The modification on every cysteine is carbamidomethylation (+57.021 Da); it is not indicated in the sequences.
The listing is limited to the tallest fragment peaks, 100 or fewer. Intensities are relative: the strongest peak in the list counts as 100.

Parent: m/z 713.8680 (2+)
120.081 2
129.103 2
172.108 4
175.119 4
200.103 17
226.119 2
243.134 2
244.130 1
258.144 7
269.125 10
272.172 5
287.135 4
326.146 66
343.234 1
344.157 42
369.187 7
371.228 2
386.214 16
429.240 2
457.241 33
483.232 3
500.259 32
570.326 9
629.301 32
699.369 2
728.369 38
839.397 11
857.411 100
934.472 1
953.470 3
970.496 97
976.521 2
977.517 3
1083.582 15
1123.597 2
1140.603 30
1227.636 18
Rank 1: [+43.0058]-GVSGLIEVENPNR
ID confidence: 90%
Elemental formula: C59H99N19O22
Intensity explained: 97%
Bonds covered: 10 of 12
Peak labels: 172.108 a2 | 175.119 y1 | 200.103 b2 | 226.119 internal VSG-H2O | 243.134 internal IE | 244.130 internal VSG | 258.144 internal SGL | 269.125 b3-H2O | 287.135 b3 | 326.146 b4-H2O | 344.157 b4 | 369.187 y3-NH3 | 371.228 internal SGLI | 386.214 y3 | 457.241 b5 | 483.232 y4-NH3 | 500.259 y4 | 570.326 b6 | 629.301 y5 | 699.369 b7 | 728.369 y6 | 839.397 y7-H2O | 857.411 y7 | 953.470 y8-NH3 | 970.496 y8 | 1083.582 y9 | 1140.603 y10 | 1227.636 y11

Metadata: The study's record names Spodoptera frugiperda and Trichoplusia ni. Sample details: strain: High Five; material: cells; extract: tryptic peptides, high pH reversed-phase prefractionated; method: MaxQuant Andromeda peak list, HCD FTMS. Digested with trypsin. The peak lists were processed by MaxQuant, which moves fragments of known charge to their 1+ m/z.